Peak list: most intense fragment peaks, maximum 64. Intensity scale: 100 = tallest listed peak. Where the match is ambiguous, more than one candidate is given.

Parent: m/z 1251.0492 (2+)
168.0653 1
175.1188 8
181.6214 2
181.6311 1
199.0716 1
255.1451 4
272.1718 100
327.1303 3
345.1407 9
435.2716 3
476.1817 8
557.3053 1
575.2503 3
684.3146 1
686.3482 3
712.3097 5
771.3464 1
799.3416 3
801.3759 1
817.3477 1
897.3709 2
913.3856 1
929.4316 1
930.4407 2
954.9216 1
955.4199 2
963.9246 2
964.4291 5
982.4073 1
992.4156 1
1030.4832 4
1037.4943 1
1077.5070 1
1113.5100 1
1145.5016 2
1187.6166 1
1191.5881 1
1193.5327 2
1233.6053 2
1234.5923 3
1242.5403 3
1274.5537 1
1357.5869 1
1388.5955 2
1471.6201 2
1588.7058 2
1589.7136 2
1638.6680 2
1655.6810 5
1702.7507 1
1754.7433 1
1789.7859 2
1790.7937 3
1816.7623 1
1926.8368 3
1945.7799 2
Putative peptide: DTQMVHSNSLNEDTQDELGDPR, 99%
PTMs: none | Elemental formula: C99H157N31O43S | Calculated monoisotopic mass: 2500.0772 Da | Error: +2.6 ppm | Matched intensity: 85% | Backbone bonds with an ion: 17 of 21
Ions assigned: 175.1188 [y1], 199.0716 [b2-H2O], 255.1451 [y2-NH3], 272.1718 [y2], 327.1303 [b3-H2O], 345.1407 [b3], 476.1817 [b4], 557.3053 [y5], 575.2503 [b5], 684.3146 [a6], 686.3482 [y6], 712.3097 [b6], 771.3464 [a7], 799.3416 [b7], 801.3759 [y7], 913.3856 [b8], 929.4316 [y8], 954.9216 [y17-H2O++], 955.4199 [y17-NH3++], 963.9246 [y17++], 964.4291 [y17++ 13C], 982.4073 [b9-H2O], 1030.4832 [y9], 1113.5100 [b10], 1145.5016 [y10], 1193.5327 [y21++], 1242.5403 [prec-NH3++], 1274.5537 [y11], 1388.5955 [y12], 1471.6201 [b13], 1588.7058 [y14], 1589.7136 [y14 13C], 1702.7507 [y15], 1789.7859 [y16], 1790.7937 [y16 13C], 1926.8368 [y17]

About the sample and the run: The sample was sourced from Cricetulus griseus. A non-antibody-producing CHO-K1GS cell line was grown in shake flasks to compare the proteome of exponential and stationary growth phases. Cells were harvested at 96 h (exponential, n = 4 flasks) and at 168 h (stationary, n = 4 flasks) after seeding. Experimental condition: strain: CHO-K1GS (non-antibody producing); material: cell pellet; medium: CD FortiCHO with 4 mM L-glutamine; treatment: cycloheximide before harvest; dose: 100 µg/ml for 5 min; time: 96 h (exponential phase). Proteolysis: trypsin. Instrument = Orbitrap Eclipse; fragmentation = HCD.